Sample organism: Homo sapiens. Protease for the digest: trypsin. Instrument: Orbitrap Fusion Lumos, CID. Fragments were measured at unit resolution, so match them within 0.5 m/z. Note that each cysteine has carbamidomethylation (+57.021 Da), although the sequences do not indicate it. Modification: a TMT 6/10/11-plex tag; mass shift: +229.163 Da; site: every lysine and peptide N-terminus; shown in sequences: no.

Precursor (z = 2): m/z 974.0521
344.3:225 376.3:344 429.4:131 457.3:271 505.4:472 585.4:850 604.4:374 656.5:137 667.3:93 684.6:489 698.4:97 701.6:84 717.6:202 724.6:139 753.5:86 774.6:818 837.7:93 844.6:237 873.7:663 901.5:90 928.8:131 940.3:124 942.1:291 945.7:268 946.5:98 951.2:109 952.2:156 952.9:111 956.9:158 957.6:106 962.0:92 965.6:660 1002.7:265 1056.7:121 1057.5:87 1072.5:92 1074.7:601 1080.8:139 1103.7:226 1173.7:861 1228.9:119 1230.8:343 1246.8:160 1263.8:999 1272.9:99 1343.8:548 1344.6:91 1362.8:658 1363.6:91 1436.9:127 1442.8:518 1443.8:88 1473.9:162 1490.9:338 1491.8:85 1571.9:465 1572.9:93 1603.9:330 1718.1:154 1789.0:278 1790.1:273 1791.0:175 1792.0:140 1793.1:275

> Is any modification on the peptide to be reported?
No, there is none to report.

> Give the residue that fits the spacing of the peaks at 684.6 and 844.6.
The gap comes to 160.0. The residue that fits is cysteine (C) with carbamidomethylation, residue mass 160.0.

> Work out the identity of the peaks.
376.3 y1+
505.4 y2+
604.4 y3+
717.6 y4+
774.6 y5+
873.7 y6+
1002.7 y7+
1103.7 y8+
1263.8 y9+
1362.8 y10+
1490.9 y11+
1603.9 y12+
344.3 b1+
457.3 b2+
585.4 b3+
684.6 b4+
844.6 b5+
945.7 b6+
1074.7 b7+
1173.7 b8+
1230.8 b9+
1343.8 b10+
1442.8 b11+
1571.9 b12+
1246.8 y9-NH3+
1473.9 y11-NH3+
667.3 b4-NH3+
1056.7 b7-H2O+
429.4 a2+
656.5 a4+
946.5 b6+ iso1
1057.5 b7-H2O+ iso1
1344.6 b10+ iso1
1363.6 y10+ iso1
1443.8 b11+ iso1
1491.8 y11+ iso1
1572.9 b12+ iso1

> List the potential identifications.
NLQVCTEVGLVEK
Estimated probability: 99%

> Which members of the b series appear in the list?
b1, b2, b3, b4, b5, b6, b7, b8, b9, b10, b11 and b12.